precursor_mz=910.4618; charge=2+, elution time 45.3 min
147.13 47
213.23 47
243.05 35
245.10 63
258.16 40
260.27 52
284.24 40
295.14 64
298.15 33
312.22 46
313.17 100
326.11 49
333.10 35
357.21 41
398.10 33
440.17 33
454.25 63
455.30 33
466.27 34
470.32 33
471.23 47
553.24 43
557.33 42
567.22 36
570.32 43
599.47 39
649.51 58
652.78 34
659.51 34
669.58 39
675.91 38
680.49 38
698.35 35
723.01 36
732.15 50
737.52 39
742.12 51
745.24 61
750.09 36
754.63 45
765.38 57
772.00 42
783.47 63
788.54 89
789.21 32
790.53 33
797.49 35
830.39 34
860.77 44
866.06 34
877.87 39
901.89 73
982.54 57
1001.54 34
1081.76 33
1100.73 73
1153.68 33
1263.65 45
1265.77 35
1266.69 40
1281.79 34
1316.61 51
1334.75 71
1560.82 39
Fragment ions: 147.13 y1 | 260.27 y2 | 1001.54 y8 | 1100.73 y9 | 1263.65 y10 | 1334.75 y11 | 732.15 y12 2+ | 788.54 y13 2+ | 245.10 b2 | 557.33 b5 | 1560.82 b13
Proposed peptides:
  EDIQAYVDRINDQLK (0.98)
Calculated monoisotopic mass: 1818.9112 Da
Intensity explained: 21%
Residues the ladder does not order: E1-D2, D8-Q13

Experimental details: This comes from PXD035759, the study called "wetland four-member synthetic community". Recorded for this sample: organism: Ruminiclostridium cellulolyticum + Desulfovibrio vulgaris + Methanospirillum hungatei + Methanosaeta concilii; strain: H10 + Hildenborough + JF-1 + GP6; material: cells (quad-culture cell pellet); medium: modified VM medium with 10 g/L cellulose. Digestion protease: trypsin. Setup: LTQ Orbitrap Elite, HCD. Fragment m/z values are accurate only to about 0.5.